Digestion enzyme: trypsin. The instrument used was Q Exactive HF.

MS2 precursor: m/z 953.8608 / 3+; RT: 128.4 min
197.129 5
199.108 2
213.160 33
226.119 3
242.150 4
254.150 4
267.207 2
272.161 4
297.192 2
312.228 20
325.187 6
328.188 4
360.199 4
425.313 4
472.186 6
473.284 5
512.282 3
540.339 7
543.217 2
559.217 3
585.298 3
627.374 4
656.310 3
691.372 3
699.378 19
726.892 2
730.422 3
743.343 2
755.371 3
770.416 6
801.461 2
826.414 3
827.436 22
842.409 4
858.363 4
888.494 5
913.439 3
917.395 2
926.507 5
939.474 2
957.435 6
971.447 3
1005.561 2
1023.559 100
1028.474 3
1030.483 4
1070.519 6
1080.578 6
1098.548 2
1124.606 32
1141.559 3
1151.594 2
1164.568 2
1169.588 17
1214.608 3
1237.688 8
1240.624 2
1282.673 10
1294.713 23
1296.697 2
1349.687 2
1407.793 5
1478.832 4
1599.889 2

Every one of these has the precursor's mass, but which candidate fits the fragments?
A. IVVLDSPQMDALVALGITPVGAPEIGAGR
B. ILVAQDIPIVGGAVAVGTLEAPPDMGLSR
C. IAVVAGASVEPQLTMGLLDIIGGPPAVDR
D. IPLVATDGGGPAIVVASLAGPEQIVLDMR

Candidate A, IVVLDSPQMDALVALGITPVGAPEIGAGR.

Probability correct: 0.99
Fragment annotation: 197.13 PV internal | 199.11 TP internal | 213.16 b2 | 226.12 PQ internal | 242.15 ALG internal | 254.15 PVG internal | 272.16 GIT internal | 312.23 b3 | 325.19 PVGA internal | 328.19 VLD internal | 360.20 y4 | 425.31 b4 | 472.19 PQMD internal | 473.28 y5 | 512.28 y11 2+ | 540.34 b5 | 585.30 y6-NH3 | 627.37 b6 | 656.31 PQMDAL internal | 699.38 y7 | 770.42 y8 | 827.44 y9 | 926.51 y10 | 1023.56 y11 | 1098.55 b10 | 1124.61 y12 | 1169.59 b11 | 1237.69 y13 | 1282.67 b12 | 1294.71 y14 | 1407.79 y15 | 1478.83 y16